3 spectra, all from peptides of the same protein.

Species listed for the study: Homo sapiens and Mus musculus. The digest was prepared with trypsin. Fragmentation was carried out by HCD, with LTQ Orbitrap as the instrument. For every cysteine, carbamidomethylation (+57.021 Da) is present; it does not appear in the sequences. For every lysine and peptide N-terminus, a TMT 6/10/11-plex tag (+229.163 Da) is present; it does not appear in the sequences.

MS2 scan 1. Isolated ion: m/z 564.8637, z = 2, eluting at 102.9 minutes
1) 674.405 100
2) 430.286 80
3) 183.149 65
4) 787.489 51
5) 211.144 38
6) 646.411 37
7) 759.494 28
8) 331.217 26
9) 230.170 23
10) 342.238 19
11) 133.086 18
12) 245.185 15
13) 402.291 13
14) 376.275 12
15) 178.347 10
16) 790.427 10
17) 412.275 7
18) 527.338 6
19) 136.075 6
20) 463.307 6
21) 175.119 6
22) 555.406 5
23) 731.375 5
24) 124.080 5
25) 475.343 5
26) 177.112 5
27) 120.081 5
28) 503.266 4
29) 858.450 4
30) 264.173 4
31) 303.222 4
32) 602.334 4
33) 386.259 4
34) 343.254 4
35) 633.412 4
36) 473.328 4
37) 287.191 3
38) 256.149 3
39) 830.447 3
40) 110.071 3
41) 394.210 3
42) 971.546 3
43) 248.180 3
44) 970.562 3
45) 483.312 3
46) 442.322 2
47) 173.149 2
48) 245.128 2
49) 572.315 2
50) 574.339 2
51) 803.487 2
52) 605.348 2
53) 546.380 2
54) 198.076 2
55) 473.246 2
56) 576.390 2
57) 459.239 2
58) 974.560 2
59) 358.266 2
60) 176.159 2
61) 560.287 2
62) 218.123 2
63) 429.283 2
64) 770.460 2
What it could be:
#1 TVPFLPLL	firm, 98%
Annotated peaks:
120.081 → imm(F)
183.149 → internal LP-CO
211.144 → internal LP
230.170 → intact tag
245.128 → internal PF
245.185 → y2
303.222 → a1
331.217 → b1
342.238 → y3
402.291 → a2
412.275 → b2-H2O
430.286 → b2
527.338 → b3
646.411 → a4
674.405 → b4
759.494 → a5
787.489 → b5

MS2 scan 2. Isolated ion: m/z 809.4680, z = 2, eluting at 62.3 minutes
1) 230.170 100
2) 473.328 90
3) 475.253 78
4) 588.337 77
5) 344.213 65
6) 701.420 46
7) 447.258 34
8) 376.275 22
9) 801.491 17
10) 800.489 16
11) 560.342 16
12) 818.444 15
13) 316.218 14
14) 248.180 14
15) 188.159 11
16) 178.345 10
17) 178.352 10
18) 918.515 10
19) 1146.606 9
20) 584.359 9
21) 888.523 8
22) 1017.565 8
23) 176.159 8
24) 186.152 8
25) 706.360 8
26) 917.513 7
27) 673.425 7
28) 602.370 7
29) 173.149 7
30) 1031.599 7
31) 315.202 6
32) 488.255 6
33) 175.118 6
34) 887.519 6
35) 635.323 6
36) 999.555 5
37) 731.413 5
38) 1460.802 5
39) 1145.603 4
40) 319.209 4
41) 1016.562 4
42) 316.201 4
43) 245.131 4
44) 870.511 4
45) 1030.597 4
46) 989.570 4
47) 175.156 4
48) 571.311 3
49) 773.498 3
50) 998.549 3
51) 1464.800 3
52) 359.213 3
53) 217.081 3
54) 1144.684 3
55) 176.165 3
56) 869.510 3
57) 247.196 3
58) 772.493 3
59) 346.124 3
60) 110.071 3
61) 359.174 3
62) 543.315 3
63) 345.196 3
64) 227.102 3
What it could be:
#1 NMLLVSEEPK	firm, 99%
Annotated peaks:
217.081 → internal SE
227.102 → internal EP
230.170 → intact tag
245.131 → internal ML
316.218 → a1
344.213 → b1
346.124 → internal SEE
376.275 → y1
447.258 → a2
473.328 → y2
475.253 → b2
560.342 → a3
571.311 → b3-NH3
584.359 → y3-H2O
588.337 → b3
602.370 → y3
673.425 → a4
701.420 → b4
731.413 → y4
772.493 → a5
800.489 → b5
801.491 → b5 M+1
818.444 → y5
869.510 → b6-H2O
887.519 → b6
917.513 → y6
998.549 → b7-H2O
1016.562 → b7
1030.597 → y7
1145.603 → b8

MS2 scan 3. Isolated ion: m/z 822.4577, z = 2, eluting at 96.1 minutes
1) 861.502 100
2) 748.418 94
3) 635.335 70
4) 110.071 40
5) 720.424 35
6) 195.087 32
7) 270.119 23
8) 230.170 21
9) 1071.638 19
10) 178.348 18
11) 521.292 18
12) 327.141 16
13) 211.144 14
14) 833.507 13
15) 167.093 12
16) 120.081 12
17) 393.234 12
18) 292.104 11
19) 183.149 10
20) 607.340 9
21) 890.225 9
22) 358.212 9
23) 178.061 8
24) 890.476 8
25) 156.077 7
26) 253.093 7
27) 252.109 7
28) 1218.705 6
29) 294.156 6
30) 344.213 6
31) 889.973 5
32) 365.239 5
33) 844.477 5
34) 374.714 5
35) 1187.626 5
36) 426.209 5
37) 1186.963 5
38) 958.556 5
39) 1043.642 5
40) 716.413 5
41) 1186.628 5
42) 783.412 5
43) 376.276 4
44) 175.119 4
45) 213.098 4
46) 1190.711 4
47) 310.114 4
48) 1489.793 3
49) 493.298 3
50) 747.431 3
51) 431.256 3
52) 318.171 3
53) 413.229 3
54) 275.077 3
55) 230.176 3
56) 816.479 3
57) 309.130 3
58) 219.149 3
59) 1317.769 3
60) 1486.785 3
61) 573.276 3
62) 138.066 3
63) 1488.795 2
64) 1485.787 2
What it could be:
#1 YQNLLPLFVGHN	firm, 99%
Annotated peaks:
110.071 → imm(H)
120.081 → imm(F)
167.093 → internal GH-CO
183.149 → internal LP-CO
195.087 → internal GH
211.144 → internal LP
230.170 → intact tag
252.109 → y2-H2O
253.093 → y2-NH3
270.119 → y2
294.156 → internal VGH
309.130 → y3-H2O
310.114 → y3-NH3
327.141 → y3
358.212 → internal PLF
365.239 → a1
393.234 → b1
426.209 → y4
493.298 → a2
521.292 → b2
573.276 → y5
607.340 → a3
635.335 → b3
720.424 → a4
747.431 → b11-H2O(2+)
748.418 → b4
783.412 → y7
833.507 → a5
844.477 → b5-NH3
861.502 → b5
958.556 → b6
1043.642 → a7
1071.638 → b7
1190.711 → a8
1218.705 → b8
1317.769 → b9

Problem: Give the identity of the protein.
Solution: Large ribosomal subunit protein uL10m (MRPL10, Q7Z7H8, Homo sapiens).

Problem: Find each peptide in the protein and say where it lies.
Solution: YQNLLPLFVGHN (140-151), NMLLVSEEPK (151-160), TVPFLPLL (170-177).

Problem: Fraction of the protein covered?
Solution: Of the 261 residues in the protein, the peptides cover 29, or 11%.